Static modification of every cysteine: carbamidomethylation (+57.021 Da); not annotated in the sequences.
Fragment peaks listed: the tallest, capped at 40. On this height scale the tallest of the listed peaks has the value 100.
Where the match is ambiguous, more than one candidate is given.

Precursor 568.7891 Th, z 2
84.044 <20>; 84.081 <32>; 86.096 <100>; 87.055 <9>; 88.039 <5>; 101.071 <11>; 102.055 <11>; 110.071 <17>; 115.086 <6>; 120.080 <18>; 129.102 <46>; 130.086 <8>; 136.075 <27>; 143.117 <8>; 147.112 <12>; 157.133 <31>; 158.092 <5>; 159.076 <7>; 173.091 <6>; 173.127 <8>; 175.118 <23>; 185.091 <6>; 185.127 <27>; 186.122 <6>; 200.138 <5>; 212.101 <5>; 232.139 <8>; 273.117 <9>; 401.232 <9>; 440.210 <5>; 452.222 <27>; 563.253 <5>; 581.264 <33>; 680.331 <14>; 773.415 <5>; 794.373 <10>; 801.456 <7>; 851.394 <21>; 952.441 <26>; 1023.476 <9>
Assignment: LATGNVEGYGR
ID confidence: 99%
Molecular formula: C48H77N15O17; Calculated mass: 1135.5622 Da; Precursor mass error: +1.3 ppm; Share of listed intensity explained: 67%; Bonds covered: 9 of 10; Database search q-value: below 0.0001; From protein: Uncharacterized protein (PTTT1_LOCUS19056, A0A8J9X426); Position in protein: 31-41; Species: Phaeodactylum tricornutum; Observed mass: 1135.564 Da; Order taken from the database: G8-Y9
Matched peaks: y1 175.118, y2 232.139, y4 452.222, y5 581.264, y6 680.331, y7 794.373, y8 851.394, y9 952.441, y10 1023.476, b2 185.127, y1-NH3 158.092, y5-H2O 563.253, b5-NH3 440.210, a2 157.133, internal TG 159.076, internal AT 173.091, internal TGN 273.117, immonium E-H2O 84.044, immonium L/I 86.096, immonium N 87.055, immonium E 102.055, immonium Y 136.075

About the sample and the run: Biological source: Phaeodactylum tricornutum. The sample: material: cells. Enzyme used for proteolysis: trypsin. MS/MS acquired on Q Exactive Plus.